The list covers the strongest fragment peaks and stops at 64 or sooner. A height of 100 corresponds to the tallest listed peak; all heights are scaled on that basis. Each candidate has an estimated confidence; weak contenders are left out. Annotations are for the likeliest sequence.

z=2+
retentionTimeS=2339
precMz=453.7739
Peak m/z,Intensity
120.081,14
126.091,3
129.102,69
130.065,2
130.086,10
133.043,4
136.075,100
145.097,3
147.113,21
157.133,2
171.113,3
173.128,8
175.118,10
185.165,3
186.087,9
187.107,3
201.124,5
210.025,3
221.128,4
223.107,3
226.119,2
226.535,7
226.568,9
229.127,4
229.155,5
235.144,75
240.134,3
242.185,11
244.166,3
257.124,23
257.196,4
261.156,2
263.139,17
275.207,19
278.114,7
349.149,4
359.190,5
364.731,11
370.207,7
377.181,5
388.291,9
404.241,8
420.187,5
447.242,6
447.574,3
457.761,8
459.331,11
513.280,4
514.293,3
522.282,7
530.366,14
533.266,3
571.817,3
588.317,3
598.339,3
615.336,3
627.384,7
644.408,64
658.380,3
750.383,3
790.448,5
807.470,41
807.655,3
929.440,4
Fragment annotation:
129.102	y1-H2O
130.086	y1-NH3
136.075	Imm-Y
147.113	y1
186.087	int NA
235.144	a2
242.185	int LK
257.124	int NAA
257.196	y2-H2O
263.139	b2
275.207	y2
278.114	int YN
349.149	int YNA
370.207	int NAAL
377.181	b3
388.291	y3
404.241	y7++
420.187	int YNAA
459.331	y4
530.366	y5
627.384	y6-NH3
644.408	y6
790.448	y7-NH3
807.470	y7
Peptide matches:
1. VYNAALKK - 50%
2. VYNAAIKK - 50%
Neutral mass: 905.533 Da

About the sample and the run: Sample source (organism): Fervidobacterium pennivorans DSM 9078. Conditions of this sample: strain: DSM 9078; genome: CP003260. Peptides were generated by digestion with trypsin. Acquisition was done on Orbitrap Exploris 480.